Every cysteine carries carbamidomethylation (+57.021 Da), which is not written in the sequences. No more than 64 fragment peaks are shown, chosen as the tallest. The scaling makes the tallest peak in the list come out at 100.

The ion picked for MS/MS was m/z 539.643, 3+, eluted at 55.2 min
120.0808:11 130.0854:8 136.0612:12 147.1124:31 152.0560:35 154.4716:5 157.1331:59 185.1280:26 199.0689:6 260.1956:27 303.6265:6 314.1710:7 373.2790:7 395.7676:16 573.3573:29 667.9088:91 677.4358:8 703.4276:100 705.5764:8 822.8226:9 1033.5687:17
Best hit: LAVRPLS(+79.97)VQAEILK [good]
Matched intensity: 74% | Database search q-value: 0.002 | Source protein: Tyrosine-protein phosphatase non-receptor type 13 (PTPN13, Q12923) | Protein positions: 920-933 | Order not fixed by the main ion series: L1-A2, V3-Q9, A10-E11
Annotation:
120.0808 11 unassigned
130.0854 8 y1-NH3
136.0612 12 unassigned
147.1124 31 y1
152.0560 35 unassigned
154.4716 5 unassigned
157.1331 59 a2
185.1280 26 b2
199.0689 6 unassigned
260.1956 27 y2
303.6265 6 unassigned
314.1710 7 AEI internal
373.2790 7 y3
395.7676 16 unassigned
573.3573 29 y5
667.9088 91 y12-H3PO4++
677.4358 8 unassigned
703.4276 100 y13-H3PO4++
705.5764 8 unassigned
822.8226 9 unassigned
1033.5687 17 unassigned

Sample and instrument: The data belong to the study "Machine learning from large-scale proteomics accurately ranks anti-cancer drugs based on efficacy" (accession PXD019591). Species of origin: Homo sapiens. Experimental condition: material: cancer cell line. The protein sample was treated with trypsin for digestion. Instrument used: Q Exactive Plus.